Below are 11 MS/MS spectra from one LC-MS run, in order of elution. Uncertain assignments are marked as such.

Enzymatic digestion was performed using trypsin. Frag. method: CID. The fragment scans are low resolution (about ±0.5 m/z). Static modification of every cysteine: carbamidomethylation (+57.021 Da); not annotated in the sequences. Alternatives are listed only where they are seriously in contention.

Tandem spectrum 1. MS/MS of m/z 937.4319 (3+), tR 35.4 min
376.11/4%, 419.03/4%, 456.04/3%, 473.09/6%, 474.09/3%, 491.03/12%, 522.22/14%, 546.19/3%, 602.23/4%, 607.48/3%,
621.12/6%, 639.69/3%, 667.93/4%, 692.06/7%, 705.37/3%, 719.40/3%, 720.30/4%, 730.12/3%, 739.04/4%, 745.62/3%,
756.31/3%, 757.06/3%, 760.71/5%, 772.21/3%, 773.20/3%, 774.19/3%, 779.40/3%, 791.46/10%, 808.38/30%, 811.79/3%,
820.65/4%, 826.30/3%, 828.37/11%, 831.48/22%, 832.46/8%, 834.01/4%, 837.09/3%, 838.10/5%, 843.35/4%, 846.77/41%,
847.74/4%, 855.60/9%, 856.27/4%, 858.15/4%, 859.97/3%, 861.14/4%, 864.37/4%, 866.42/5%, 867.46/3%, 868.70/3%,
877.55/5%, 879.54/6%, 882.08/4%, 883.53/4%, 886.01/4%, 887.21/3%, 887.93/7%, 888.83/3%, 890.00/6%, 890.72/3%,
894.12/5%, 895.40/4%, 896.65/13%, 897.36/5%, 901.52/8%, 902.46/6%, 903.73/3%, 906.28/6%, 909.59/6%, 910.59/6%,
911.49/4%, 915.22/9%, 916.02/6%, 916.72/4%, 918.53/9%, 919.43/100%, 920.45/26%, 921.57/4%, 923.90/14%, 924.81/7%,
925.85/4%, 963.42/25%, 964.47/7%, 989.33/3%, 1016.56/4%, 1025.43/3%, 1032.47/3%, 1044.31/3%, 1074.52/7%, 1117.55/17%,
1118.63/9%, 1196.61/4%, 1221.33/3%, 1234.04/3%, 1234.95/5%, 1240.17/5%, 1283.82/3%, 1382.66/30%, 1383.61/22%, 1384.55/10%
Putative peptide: VGADRYPSTGLPSSSQDQPSSSSDANAK selected as M+1, 90%
Peak labels: a9 919.43, y17++ 846.77, y10 963.42, b11 1117.55, b18++ 923.90, b8-H2O 828.37, y25-H2O+++ 855.60, b11 isotope 1118.63, y10 isotope 964.47, y9 866.42, y9 isotope 867.46, y8 779.40

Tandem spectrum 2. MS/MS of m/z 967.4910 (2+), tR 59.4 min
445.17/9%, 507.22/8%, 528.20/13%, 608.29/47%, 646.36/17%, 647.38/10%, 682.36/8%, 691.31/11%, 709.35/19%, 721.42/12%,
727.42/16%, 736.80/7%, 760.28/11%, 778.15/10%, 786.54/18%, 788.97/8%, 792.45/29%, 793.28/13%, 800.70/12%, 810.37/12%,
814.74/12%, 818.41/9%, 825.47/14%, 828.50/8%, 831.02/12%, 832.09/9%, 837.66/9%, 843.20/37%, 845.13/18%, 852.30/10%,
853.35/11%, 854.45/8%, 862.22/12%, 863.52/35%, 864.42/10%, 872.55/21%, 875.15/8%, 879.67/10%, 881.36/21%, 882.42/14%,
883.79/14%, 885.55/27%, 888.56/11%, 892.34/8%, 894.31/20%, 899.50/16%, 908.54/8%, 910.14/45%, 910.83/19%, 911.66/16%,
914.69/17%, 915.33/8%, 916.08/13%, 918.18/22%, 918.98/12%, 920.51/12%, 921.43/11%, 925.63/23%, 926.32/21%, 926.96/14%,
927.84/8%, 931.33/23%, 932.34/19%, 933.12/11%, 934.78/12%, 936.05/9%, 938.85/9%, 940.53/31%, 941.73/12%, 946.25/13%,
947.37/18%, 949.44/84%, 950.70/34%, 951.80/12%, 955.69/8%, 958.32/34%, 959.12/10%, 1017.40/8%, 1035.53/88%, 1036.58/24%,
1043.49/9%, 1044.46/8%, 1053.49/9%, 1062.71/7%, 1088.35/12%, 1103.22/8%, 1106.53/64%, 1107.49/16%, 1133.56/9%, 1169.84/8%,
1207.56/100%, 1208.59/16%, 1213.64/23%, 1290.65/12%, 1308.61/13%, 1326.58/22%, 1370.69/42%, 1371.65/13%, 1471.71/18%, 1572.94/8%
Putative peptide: FTLTTYTAN(deam)GAAITATSTK, 95%
Peak labels: y13 1207.56, y11 1035.53, y12 1106.53, y6 608.29, y14 1370.69, y17++ 843.20, y9 863.52, parent-H2O++ 958.32, y8 792.45, y11 isotope 1036.58, b12 1213.64, b13 1326.58, b8-H2O 881.36, b6-H2O 709.35, y15 1471.71, y12 isotope 1107.49, y13 isotope 1208.59, b8 899.50, b6 727.42, b8-H2O isotope 882.42, y14 isotope 1371.65, y8 isotope 793.28, b13-H2O 1308.61, b7-H2O 810.37, y7 721.42, y10 920.51, y9 isotope 864.42, b4-H2O 445.17, b10-H2O 1053.49, y5 507.22, b7 828.50, y16 1572.94, y15++ 736.80

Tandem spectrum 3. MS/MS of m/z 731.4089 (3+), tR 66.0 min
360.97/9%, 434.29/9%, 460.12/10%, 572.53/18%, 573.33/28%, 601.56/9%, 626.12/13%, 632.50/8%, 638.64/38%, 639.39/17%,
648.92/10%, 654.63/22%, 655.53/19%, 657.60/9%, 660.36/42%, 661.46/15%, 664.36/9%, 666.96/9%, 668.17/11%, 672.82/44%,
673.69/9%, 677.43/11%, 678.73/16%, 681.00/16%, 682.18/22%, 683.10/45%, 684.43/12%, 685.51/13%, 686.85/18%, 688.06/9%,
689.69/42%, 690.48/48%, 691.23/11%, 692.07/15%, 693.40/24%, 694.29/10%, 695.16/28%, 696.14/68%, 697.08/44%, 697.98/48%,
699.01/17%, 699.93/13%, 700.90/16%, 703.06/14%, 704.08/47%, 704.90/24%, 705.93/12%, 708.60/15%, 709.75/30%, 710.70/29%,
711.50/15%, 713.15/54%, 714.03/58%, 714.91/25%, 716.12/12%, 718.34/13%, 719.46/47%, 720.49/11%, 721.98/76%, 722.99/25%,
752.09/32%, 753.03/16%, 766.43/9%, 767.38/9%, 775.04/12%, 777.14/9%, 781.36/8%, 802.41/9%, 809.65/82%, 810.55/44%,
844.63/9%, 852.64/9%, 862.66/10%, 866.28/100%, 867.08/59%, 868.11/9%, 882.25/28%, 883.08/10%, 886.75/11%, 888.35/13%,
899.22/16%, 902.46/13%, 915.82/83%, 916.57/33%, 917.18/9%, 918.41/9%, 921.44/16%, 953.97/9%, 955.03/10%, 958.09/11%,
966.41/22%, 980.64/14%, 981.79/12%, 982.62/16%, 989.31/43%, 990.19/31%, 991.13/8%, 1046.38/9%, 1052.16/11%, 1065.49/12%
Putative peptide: VNM(ox)VLDNLPLVVPVQRPDR selected as M+2, 99%
Peak labels: y15++ 866.28, y16++ 915.82, y14++ 809.65, y18+++ 697.98, y17++ 989.31, y11++ 638.64, y13++ 752.09, b5 573.33, y12++ 695.16, y8 966.41, y9 1065.49, b4 460.12, b7 802.41

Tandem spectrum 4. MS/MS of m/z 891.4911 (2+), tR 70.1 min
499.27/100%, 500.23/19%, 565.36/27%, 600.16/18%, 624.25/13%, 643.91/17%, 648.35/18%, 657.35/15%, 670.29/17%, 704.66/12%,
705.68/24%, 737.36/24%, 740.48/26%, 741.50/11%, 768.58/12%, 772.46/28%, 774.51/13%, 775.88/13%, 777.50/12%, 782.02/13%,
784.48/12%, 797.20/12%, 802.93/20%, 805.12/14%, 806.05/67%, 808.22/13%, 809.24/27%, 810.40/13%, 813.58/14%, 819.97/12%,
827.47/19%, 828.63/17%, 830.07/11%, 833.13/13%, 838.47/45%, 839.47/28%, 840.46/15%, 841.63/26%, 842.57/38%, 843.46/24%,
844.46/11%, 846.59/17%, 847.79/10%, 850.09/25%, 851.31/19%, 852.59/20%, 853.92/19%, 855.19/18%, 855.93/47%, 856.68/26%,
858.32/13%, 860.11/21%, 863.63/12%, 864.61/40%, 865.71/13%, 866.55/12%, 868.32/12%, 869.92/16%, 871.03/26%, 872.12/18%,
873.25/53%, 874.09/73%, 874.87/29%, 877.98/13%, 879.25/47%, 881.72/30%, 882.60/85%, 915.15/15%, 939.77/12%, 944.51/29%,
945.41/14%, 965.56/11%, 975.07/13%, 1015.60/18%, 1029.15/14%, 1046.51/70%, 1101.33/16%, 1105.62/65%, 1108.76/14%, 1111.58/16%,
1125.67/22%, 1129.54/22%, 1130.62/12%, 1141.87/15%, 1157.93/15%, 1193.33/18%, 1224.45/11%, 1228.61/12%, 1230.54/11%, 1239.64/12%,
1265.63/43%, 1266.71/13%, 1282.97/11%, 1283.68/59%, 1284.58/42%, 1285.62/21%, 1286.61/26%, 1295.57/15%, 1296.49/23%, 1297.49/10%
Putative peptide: VLLDIVNATAN(deam)GTPGLGR, 98%
Peak labels: y5 499.27, parent-H2O++ 882.60, b13 1283.68, b8 838.47, b13-H2O 1265.63, b13 isotope 1284.58, y10 944.51, y8 772.46, b8 isotope 839.47, y9 843.46, b11 1125.67, y12 1129.54, y5 isotope 500.23, y11 1015.60, y12-H2O 1111.58, y7 657.35, y10 isotope 945.41, b13-H2O isotope 1266.71, y12 isotope 1130.62, y13 1228.61, y9 isotope 844.46

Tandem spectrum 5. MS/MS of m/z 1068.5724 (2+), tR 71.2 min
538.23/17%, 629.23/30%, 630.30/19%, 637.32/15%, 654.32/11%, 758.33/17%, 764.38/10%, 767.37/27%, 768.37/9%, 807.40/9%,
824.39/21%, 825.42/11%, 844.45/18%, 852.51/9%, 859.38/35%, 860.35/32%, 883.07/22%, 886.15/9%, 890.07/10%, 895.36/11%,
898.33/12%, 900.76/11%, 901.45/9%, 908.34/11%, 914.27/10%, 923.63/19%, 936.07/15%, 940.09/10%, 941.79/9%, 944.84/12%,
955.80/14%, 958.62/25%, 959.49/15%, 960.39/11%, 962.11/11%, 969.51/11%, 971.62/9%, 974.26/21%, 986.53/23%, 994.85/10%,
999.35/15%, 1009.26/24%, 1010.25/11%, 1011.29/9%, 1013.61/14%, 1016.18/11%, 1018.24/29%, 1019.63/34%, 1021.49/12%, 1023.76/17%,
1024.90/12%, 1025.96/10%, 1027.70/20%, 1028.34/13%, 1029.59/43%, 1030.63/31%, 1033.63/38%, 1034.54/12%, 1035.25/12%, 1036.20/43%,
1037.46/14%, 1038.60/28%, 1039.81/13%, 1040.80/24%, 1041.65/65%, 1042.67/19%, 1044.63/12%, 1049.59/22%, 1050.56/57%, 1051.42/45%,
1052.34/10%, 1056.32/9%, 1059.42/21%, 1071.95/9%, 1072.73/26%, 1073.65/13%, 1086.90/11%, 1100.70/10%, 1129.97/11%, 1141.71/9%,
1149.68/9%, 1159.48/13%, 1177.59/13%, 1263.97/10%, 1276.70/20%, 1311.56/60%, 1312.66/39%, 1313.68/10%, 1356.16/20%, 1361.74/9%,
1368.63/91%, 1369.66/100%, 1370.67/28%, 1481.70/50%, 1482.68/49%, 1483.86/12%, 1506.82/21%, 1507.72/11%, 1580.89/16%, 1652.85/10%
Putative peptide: QEILAVLGPNAAVTEPDLER selected as M+1, 99%
Peak labels: y13 1368.63, y12 1311.56, y14 1481.70, y14 isotope 1482.68, y9 1029.59, y12 isotope 1312.66, y7 859.38, y9 isotope 1030.63, y5 629.23, b7 767.37, y17++ 883.07, b8 824.39, b15 1506.82, b13 1276.70, y6 758.33, b5-NH3 538.23, y15 1580.89, b6-NH3 637.32, b12 1177.59, b15 isotope 1507.72, b8 isotope 825.42, b6 654.32, b7 isotope 768.37, b8-NH3 807.40

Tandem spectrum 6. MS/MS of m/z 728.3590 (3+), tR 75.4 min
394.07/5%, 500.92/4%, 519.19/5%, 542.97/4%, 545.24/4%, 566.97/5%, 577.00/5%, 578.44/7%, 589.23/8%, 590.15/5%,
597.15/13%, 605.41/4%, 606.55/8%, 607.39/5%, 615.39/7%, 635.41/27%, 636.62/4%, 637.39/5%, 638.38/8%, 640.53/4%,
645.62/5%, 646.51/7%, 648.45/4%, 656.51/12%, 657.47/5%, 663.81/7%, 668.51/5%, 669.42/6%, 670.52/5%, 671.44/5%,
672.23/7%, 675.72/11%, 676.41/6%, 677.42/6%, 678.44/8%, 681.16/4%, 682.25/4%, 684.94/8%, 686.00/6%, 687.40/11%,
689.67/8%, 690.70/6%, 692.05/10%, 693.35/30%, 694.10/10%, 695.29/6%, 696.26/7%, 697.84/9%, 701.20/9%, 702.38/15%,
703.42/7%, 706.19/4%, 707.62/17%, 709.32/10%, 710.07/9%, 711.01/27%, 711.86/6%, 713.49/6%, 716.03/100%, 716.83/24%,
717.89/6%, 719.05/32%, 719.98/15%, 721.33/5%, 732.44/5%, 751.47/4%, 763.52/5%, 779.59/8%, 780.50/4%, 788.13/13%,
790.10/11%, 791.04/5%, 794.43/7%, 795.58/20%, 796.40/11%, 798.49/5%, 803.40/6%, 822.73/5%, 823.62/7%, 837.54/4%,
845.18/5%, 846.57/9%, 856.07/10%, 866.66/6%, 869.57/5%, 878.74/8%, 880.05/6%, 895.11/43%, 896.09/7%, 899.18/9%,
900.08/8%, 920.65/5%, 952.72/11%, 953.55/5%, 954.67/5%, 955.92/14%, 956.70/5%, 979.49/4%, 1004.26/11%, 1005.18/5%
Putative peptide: YDDPLDPAGCVLDLAAIHAR selected as M+1, 99%
Peak labels: b13++ 716.03, y17++ 895.11, b6 719.05, b6 isotope 719.98, y17+++ 597.15, y15++ 790.10, y18++ 952.72, b6-H2O 701.20, y16++ 846.57, y6 638.38, b3 394.07, y7 751.47, y9 979.49

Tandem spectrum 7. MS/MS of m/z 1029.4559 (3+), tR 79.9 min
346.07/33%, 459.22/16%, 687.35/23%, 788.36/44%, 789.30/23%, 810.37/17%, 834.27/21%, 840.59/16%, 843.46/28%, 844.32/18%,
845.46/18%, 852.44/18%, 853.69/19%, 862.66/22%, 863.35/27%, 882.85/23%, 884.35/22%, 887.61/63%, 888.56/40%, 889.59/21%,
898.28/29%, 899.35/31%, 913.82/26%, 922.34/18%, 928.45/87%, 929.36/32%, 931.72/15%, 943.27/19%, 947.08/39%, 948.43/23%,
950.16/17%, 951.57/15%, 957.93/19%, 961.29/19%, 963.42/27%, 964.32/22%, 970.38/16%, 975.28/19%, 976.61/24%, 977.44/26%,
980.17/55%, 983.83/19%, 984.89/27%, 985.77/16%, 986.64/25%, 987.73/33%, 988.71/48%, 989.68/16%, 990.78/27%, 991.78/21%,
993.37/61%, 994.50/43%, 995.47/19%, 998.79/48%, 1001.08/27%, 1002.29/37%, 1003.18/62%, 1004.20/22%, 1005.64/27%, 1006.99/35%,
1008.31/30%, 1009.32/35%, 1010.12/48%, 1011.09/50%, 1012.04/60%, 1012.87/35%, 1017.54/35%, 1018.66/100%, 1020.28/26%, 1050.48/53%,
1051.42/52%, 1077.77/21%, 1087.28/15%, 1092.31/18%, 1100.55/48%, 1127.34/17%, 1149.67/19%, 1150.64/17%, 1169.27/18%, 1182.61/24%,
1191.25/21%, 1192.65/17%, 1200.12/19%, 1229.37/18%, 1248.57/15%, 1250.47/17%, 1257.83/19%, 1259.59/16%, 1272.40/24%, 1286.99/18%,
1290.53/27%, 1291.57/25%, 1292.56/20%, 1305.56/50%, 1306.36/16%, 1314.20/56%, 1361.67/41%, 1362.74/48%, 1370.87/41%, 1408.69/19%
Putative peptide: LDGPGESSFADDVASDDDGNAYVTDILGNR selected as M+1, 85%
Peak labels: b21++ 1018.66, y8 887.61, b26++ 1314.20, y9 1050.48, y7 788.36, b27++ 1370.87, b14 1361.67, y8 isotope 888.56, y3 346.07, y17++ 898.28, b13 1290.53, y19++ 1005.64, b13 isotope 1291.57, y6 687.35, y7 isotope 789.30, b23++ 1149.67, b10 961.29, b24++ 1200.12, b25++ 1257.83, y4 459.22

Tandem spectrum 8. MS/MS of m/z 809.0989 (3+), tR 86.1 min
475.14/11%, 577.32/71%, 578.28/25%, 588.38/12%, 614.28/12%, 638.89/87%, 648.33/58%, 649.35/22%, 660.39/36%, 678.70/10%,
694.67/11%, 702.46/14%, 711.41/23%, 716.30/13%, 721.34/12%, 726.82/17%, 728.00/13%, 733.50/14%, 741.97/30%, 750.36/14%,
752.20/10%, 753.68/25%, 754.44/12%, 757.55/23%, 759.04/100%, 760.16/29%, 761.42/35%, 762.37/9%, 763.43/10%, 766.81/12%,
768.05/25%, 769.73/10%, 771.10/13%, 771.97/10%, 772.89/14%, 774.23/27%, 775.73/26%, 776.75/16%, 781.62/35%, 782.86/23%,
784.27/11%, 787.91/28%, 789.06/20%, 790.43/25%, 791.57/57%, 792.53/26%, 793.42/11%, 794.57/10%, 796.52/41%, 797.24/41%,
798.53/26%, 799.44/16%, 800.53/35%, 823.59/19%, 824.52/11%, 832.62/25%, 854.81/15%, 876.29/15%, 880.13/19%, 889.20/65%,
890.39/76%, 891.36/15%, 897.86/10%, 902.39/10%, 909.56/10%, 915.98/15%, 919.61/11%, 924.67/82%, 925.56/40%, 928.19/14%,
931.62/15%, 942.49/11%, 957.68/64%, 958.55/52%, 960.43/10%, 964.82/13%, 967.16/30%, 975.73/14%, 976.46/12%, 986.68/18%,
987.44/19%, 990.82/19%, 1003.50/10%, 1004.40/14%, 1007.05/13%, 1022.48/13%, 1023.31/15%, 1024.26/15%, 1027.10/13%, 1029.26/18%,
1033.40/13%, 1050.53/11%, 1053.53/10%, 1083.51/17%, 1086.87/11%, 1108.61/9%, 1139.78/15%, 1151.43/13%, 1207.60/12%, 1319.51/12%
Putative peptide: VGGFIAETFQGVGGTIELAPGYLK selected as M+1, 90%
Peak labels: b16-H2O++ 759.04, b19++ 924.67, y8 890.39, y5 577.32, b18++ 889.20, y6 648.33, y7 761.42, b17++ 832.62, b16++ 768.05, y5 isotope 578.28, b15++ 711.41, y6 isotope 649.35, b23++ 1139.78, y8 isotope 891.36, b10 1050.53, y9 1003.50, y7 isotope 762.37

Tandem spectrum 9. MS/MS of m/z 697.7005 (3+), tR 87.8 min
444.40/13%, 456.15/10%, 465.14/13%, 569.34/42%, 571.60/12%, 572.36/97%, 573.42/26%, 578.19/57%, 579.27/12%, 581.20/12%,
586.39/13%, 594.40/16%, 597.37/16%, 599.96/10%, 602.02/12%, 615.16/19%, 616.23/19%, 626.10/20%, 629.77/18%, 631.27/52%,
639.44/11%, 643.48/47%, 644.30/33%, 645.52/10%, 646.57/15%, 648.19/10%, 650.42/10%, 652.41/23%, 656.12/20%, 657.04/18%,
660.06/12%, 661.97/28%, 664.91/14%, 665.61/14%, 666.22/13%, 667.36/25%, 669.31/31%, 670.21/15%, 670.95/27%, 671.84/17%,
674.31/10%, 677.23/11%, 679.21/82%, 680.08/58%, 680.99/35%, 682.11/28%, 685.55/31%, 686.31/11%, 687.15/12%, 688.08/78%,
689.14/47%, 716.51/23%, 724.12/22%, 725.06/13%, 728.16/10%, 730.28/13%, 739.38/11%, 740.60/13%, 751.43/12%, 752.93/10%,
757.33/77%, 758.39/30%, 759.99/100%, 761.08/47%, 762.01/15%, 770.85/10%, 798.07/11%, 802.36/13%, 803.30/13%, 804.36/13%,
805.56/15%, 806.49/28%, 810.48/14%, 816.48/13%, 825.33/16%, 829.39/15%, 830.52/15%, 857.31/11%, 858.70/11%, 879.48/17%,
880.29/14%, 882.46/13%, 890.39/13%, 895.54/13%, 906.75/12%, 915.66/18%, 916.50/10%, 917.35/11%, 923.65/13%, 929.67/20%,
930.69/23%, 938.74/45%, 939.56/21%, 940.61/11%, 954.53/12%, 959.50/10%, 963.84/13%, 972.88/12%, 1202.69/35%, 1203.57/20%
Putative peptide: TILQIFLEDEMNAPAGSLK selected as M+1, 99%
Peak labels: b13++ 759.99, y6 572.36, y13++ 688.08, y8 757.33, y12++ 631.27, y7 643.48, y17++ 938.74, b5 569.34, b10 1202.69, y8 isotope 758.39, y6 isotope 573.42, b11++ 667.36, b6 716.51, b10 isotope 1203.57, b10++ 602.02, y8-H2O 739.38

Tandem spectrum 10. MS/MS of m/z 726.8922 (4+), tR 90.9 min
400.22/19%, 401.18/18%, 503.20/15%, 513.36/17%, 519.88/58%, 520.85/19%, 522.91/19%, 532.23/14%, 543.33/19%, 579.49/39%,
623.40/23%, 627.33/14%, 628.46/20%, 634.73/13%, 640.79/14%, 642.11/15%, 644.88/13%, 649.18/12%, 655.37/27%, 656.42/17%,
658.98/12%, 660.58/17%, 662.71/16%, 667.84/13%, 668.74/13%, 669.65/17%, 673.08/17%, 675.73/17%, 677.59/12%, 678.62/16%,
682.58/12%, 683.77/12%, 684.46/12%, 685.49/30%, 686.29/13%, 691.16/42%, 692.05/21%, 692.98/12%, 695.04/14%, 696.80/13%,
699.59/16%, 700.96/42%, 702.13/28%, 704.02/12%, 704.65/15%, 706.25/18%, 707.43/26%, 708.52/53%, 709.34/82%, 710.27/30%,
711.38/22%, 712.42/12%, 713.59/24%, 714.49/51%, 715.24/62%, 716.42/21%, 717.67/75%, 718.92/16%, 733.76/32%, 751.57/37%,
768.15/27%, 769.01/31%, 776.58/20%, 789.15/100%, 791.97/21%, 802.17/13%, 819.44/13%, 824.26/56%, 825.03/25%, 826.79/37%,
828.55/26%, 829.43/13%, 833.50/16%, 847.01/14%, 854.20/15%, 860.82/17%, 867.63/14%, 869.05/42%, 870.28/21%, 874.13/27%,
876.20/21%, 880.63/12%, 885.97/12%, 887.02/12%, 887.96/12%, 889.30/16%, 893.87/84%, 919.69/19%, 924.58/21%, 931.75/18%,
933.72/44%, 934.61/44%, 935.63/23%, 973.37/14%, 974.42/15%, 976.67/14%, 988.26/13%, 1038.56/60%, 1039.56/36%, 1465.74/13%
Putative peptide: MVLAASGLEHDELVSIAEPLLSDLPGVK selected as M+1, 99%
Peak labels: y7 715.24, y10 or b20++ 1038.56, y10++ 519.88, b18++ 933.72, b17++ 869.05, b14++ 733.76, y8 828.55, y9-NH3 or b18-H2O++ 924.58, y7 isotope 716.42, y6 628.46, y4 400.22, y5 513.36, b16++ 833.50, b12++ 627.33, y8 isotope 829.43, b14 1465.74

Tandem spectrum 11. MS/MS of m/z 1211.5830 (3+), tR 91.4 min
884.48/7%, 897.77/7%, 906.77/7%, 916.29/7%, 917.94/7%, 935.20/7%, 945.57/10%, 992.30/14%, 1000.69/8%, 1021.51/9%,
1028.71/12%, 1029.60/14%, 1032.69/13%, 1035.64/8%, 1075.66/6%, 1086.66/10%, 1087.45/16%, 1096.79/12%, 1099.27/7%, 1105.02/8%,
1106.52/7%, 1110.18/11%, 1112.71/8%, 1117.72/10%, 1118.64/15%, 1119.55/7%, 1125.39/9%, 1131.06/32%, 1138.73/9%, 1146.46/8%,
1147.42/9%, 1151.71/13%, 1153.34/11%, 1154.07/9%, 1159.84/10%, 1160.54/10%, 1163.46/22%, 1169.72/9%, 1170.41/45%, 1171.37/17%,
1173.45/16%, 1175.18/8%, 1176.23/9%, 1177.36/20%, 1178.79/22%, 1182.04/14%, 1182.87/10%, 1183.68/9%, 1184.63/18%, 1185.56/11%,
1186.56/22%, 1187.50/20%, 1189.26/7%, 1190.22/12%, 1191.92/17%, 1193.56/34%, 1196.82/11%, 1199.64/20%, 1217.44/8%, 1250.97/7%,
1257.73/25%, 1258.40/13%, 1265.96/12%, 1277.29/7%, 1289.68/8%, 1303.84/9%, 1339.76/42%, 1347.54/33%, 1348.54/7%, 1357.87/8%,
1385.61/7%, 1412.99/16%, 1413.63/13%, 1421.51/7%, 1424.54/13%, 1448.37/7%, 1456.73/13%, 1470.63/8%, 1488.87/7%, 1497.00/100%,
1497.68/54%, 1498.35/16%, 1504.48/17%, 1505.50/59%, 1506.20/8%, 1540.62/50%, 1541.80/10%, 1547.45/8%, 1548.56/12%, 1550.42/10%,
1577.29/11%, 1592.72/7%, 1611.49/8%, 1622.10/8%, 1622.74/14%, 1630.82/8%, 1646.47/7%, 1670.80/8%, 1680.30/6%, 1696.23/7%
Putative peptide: IEM(ox)YSPAFYAACTAGGIASCGLTHMAVTPLDLVK selected as M+1, 30%
Peak labels: y29++ 1497.00, y30++ 1540.62, y25++ 1257.73, y23++ 1186.56, y27++ 1412.99, y10 1086.66, y8 884.48, y28++ 1448.37, y22++ 1106.52, b14 1592.72